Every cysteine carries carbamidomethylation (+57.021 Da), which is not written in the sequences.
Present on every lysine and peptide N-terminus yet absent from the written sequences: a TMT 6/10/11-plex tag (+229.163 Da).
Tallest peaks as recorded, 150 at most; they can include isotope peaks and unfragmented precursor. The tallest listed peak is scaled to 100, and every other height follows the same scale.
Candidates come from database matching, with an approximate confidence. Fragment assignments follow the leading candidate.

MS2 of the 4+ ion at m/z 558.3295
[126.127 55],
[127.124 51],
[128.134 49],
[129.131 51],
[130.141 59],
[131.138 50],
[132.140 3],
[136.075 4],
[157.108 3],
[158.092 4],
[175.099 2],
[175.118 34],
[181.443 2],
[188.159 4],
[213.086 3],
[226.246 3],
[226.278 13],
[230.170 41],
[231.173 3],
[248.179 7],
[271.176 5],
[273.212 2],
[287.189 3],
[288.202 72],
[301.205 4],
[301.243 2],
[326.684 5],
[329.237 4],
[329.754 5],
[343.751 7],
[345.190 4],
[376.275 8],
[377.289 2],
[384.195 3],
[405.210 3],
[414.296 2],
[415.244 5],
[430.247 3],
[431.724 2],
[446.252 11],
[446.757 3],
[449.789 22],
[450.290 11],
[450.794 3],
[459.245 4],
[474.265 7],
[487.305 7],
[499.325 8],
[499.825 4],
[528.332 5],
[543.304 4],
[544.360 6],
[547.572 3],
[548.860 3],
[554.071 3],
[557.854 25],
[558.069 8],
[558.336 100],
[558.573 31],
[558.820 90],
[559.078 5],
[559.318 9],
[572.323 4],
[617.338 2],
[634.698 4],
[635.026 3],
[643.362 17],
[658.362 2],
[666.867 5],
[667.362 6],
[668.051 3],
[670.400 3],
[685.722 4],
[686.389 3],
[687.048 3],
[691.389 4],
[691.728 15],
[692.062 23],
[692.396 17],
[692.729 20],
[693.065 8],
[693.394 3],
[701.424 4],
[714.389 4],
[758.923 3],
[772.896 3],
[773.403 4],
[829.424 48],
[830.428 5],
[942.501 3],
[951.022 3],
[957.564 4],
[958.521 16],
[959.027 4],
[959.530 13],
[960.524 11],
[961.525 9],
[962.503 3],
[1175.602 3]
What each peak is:
ion	m/z
reporter	130.141
reporter	126.127
reporter	127.124
reporter	129.131
reporter	131.138
reporter	128.134
tag ion	230.170
y_1	175.118
b_4^2+	449.789
y_5^2+	446.252
b_4^2+ M+1	450.290
b_5^2+	499.325
b_2^2+	343.751
y_9^2+	666.867
y_12^3+	634.698
b_5^2+ M+1	499.825
y_1-17	158.092
b_1	329.237
y_11^2+ M+1	773.403
y_11^2+	772.896
y_3	405.210
b_4^2+ M+2	450.794
y_5^2+ M+1	446.757
y_1-18	157.108
b_6^2+	548.860
b_8^2+	670.400
prec-17^4+	554.071
reporter M+1	132.140
tag ion M+1	231.173
a_1	301.243
y_9-17^2+	658.362
y_8^2+	617.338
Rank 1: VKPDVVQDKETER
Match probability: 99%
Molecular formula: C89[13C]12H171N22[15N]3O30; Monoisotopic mass: 2229.2937 Da; Precursor mass error: -2.2 ppm; Intensity explained: 41%; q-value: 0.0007; Source protein: RRP15-like protein (RRP15, Q9Y3B9); Protein positions: 148-160; Organism: Homo sapiens; Stretches of unproven order: P3-D4, Q7-D8, K9-E10, T11-E12

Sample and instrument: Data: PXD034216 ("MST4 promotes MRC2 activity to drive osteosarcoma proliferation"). Material from Homo sapiens was analysed. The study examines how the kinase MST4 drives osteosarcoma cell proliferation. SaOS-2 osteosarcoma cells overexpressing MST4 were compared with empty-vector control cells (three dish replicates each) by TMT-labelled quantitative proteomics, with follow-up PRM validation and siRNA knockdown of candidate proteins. The sample: strain: SaOS-2; material: osteosarcoma cells; tmt mix: MST4 overexpression and empty vector control, three replicates each. Peptides were produced with trypsin as the protease. Instrument: Orbitrap Fusion, HCD.